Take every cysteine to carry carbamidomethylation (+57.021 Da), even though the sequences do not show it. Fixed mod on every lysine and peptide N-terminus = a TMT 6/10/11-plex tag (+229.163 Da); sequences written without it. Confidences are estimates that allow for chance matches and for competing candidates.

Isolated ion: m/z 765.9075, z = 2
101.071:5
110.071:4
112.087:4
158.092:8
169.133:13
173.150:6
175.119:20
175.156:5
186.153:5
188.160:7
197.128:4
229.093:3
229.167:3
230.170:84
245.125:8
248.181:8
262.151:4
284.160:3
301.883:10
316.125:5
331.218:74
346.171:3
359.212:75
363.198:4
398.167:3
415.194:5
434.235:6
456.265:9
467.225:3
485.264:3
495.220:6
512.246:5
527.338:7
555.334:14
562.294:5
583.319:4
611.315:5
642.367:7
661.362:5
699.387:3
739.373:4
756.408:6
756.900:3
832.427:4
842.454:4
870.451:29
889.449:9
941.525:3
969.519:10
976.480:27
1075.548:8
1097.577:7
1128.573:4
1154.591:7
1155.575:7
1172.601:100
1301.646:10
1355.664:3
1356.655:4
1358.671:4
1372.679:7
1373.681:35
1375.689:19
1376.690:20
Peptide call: EPVSGGNVQATSR (confidence 0.99)
Modifications: only the fixed ones; Formula: C60[13C]4H108N19[15N]O23; Calculated monoisotopic mass: 1529.8001 Da; Backbone bonds with an ion: 12 of 12; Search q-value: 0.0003; Protein: Xin actin-binding repeat-containing protein 1 (Xirp1, O70373); Location: 116-128; Precursor neutral mass: 1529.800 Da; Residues the ladder does not order: none
Peak identities:
y(1)	175.119
y(2)	262.151
y(3)	363.198
y(4)	434.235
y(5)	562.294
y(6)	661.362
y(8)	832.427
y(9)	889.449
y(10)	976.480
y(11)	1075.548
y(12)	1172.601
b(1)	359.212
b(2)	456.265
b(3)	555.334
b(4)	642.367
b(5)	699.387
b(6)	756.408
b(7)	870.451
b(8)	969.519
b(9)	1097.577
y(1)-NH3	158.092
y(2)-NH3	245.125
y(3)-NH3	346.171
y(12)-H2O	1154.591
y(12)-NH3	1155.575
a(1)	331.218
a(3)	527.338
a(7)	842.454
a(8)	941.525
prec-H2O²⁺	756.900
int. PV-CO	169.133
int. PV	197.128
int. GGN	229.093
int. PVS	284.160
int. SGGN	316.125
int. PVSGGN	512.246
imm Q	101.071
imm R-NH3	112.087
whole tag	230.170

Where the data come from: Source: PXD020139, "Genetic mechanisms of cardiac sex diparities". Taxonomy: Mus musculus. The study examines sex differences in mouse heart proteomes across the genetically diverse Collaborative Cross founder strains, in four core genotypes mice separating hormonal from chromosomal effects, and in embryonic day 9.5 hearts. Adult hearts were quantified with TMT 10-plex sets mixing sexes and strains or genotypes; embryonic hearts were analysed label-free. Conditions of this sample: material: heart; mixed conditions: sexes and strains or genotypes in one TMT set; fraction: 3. The proteins were cleaved with trypsin. Spectra were recorded on Q Exactive HF using HCD fragmentation.